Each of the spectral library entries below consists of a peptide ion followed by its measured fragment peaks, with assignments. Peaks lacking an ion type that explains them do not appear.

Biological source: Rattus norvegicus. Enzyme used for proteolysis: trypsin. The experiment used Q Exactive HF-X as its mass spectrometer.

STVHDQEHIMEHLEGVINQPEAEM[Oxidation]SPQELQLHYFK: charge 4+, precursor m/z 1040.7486
    mz[1099.52]=100 b19 2+
    mz[1302.68]=100 y10
    mz[921.93]=79 b16 2+
    mz[1035.49]=56 b18 2+
    mz[651.85]=54 y10 2+
    mz[872.39]=51 b15 2+
    mz[594.30]=51 y4
    mz[978.47]=50 b17 2+
    mz[457.24]=45 y3
    mz[1389.71]=42 y11
    mz[843.88]=38 b14 2+
    mz[294.18]=34 y2
    mz[722.82]=34 b12 2+
    mz[779.36]=33 b13 2+
    mz[298.14]=33 internal PEA
    mz[427.18]=30 internal PEAE
    mz[707.39]=30 y5
    mz[981.97]=27 y16 2+
    mz[1077.57]=27 y8
    mz[540.24]=27 b5
    mz[1091.01]=26 b19-NH3 2+
    mz[1307.57]=25 b11
    mz[1047.49]=25 b9
    mz[835.45]=25 y6
    mz[797.34]=22 b7
    mz[934.40]=21 b8
    mz[355.16]=21 internal QPE
    mz[948.54]=20 y7
    mz[425.21]=19 b4
    mz[733.35]=18 b19 3+
    mz[690.66]=18 b18 3+
    mz[226.12]=17 internal QP
    mz[1212.57]=17 b21 2+
    mz[1205.62]=15 y9
    mz[243.11]=15 internal NQ
Confidence: 99%